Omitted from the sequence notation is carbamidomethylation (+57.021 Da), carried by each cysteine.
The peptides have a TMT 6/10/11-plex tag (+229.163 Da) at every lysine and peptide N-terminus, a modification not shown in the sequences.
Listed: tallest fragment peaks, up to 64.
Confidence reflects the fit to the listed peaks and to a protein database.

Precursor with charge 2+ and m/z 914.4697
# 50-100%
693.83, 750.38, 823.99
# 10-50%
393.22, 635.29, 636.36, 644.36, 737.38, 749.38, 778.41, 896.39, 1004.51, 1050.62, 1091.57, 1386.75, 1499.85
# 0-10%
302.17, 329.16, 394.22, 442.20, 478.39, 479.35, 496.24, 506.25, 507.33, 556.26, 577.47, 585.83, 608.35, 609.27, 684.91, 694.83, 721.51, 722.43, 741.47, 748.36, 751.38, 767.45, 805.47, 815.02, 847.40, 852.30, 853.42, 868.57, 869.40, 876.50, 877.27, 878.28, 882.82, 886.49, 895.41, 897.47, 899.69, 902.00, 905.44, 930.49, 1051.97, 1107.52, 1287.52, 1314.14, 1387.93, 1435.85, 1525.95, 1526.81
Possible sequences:
1. YPSSNPESPVVIFY [high, 99%]
PTMs: only the fixed ones | Calculated monoisotopic mass: 1826.9294 Da | Precursor mass error: -2.5 ppm | Intensity explained: 48% | Observed mass: 1826.925 Da | Order taken from the database: P2-N5, P6-E7, P9-V10, F13-Y14
Peak assignments: y2 (329.16); y3 (442.20); y6 (737.38); y9 (1050.62); y13 (1435.85); b1 (393.22); b5 (778.41); b7 (1004.51); b8 (1091.57); b10 (1287.52); b11 (1386.75); b12 (1499.85); a4 (636.36); a5 (750.38); precursor-18^2+ (905.44); b1 isotope (394.22); b11 isotope (1387.93)

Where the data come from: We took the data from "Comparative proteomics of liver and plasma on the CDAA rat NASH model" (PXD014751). The material is from Rattus norvegicus. Sample conditions: strain: Han Wistar (RjHan:WI); time: 12 weeks on diet; diet: CDAA and CSAA animals mixed in one TMT plex. Proteolysis was carried out with trypsin. MS/MS on Orbitrap Fusion Lumos, fragmentation by CID. Fragment tolerance: 0.5 m/z.